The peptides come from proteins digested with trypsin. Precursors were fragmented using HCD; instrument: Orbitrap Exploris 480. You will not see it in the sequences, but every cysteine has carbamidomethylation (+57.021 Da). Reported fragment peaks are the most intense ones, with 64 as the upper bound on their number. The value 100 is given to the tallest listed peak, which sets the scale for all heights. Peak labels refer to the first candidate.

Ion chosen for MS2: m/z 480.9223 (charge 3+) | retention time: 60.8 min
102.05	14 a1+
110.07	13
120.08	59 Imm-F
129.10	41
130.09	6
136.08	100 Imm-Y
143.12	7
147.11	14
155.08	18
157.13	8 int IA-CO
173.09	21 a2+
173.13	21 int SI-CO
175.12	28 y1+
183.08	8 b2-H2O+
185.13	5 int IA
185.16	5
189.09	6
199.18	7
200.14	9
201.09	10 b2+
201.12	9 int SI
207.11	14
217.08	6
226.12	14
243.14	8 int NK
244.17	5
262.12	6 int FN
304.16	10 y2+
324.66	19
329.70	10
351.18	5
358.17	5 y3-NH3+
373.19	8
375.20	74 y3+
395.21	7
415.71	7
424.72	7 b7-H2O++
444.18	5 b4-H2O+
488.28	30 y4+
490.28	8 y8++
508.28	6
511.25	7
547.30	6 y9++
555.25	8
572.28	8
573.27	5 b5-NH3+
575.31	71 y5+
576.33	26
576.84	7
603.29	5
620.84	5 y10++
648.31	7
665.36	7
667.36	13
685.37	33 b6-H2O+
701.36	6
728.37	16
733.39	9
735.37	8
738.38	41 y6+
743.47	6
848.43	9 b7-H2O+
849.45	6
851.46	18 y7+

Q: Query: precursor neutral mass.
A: By the relation M = (m/z − 1.00728) × 3, M is 1439.745 Da.

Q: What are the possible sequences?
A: {"EAFNKLYSIAER": "99%"}

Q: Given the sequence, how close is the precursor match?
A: Theory gives m/z 480.9209; the error is then +2.9 ppm.

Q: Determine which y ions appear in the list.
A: y1, y2, y3, y4, y5, y6, y7, y8, y9 and y10.

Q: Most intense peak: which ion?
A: m/z 136.08 represents Imm-Y, namely the immonium ion of tyrosine.

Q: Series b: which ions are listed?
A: b2.